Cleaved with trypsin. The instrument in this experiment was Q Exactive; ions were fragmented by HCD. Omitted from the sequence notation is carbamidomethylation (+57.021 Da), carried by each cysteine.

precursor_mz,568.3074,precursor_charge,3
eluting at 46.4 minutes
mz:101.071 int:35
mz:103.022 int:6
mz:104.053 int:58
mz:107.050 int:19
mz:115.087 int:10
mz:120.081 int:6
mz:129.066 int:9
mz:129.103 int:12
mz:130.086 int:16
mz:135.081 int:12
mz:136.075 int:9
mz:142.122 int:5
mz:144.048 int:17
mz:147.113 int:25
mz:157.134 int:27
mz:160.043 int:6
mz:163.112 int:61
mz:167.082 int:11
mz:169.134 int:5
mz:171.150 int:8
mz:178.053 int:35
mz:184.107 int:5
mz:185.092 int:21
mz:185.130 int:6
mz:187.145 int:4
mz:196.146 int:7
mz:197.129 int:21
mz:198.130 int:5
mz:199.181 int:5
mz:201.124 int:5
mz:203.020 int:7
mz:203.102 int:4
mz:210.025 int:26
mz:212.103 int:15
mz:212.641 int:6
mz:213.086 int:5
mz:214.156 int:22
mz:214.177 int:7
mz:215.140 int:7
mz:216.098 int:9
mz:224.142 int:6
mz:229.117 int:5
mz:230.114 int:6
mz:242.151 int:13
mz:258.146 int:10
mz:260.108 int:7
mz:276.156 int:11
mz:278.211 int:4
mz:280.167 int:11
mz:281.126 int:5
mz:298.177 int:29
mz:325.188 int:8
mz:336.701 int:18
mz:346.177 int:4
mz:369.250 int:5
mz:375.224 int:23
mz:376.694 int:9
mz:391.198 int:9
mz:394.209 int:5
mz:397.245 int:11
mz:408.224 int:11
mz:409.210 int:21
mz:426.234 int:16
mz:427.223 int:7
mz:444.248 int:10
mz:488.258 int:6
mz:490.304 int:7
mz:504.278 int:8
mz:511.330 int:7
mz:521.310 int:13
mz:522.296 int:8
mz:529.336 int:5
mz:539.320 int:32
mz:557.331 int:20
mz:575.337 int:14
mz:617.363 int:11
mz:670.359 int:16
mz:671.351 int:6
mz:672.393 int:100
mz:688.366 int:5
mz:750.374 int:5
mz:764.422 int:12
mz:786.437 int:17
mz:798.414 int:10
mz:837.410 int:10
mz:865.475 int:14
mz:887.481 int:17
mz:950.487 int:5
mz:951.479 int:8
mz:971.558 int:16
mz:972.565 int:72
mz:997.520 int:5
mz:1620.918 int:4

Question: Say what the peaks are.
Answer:
| m/z | ion |
|---|---|
| 147.113 | y1 |
| 276.156 | y2 |
| 375.224 | y3 |
| 575.337 | y5 |
| 672.393 | y6 |
| 336.701 | y6^2 |
| 786.437 | y7 |
| 887.481 | y8 |
| 242.151 | b2 |
| 444.248 | b4 |
| 557.331 | b5 |
| 688.366 | b6 |
| 129.103 | y1-H2O |
| 130.086 | y1-NH3 |
| 258.146 | y2-H2O |
| 224.142 | b2-H2O |
| 325.188 | b3-H2O |
| 426.234 | b4-H2O |
| 427.223 | b4-NH3 |
| 539.320 | b5-H2O |
| 670.359 | b6-H2O |
| 671.351 | b6-NH3 |
| 798.414 | b7-H2O |
| 101.071 | a1 |
| 214.156 | a2 |
| 529.336 | a5 |
| 167.082 | int(PS-H2O) |
| 184.107 | int(NP-CO) |
| 185.092 | int(PS) |
| 187.145 | int(IT-CO) |
| 197.129 | int(IT-H2O) |
| 201.124 | int(SI) |
| 203.102 | int(TT) |
| 212.103 | int(NP) |
| 215.140 | int(IT) |
| 216.098 | int(TN) |
| 229.117 | int(VE) |
| 230.114 | int(QT) |
| 260.108 | int(MQ) |
| 280.167 | int(PSI-H2O) |
| 298.177 | int(PSI) |
| 346.177 | int(TLM) |
| 397.245 | int(PSIV) |
| 104.053 | immonium M |
| 198.130 | int(IT-H2O) iso1 |

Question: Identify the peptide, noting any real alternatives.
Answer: QITTLMQTNPSIVEK (very strong, 99%)

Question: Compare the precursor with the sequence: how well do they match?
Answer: Taking 568.3063 as the calculated m/z, the error equals +1.9 ppm.

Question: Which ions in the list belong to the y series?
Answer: y1, y2, y3, y5, y6, y7 and y8.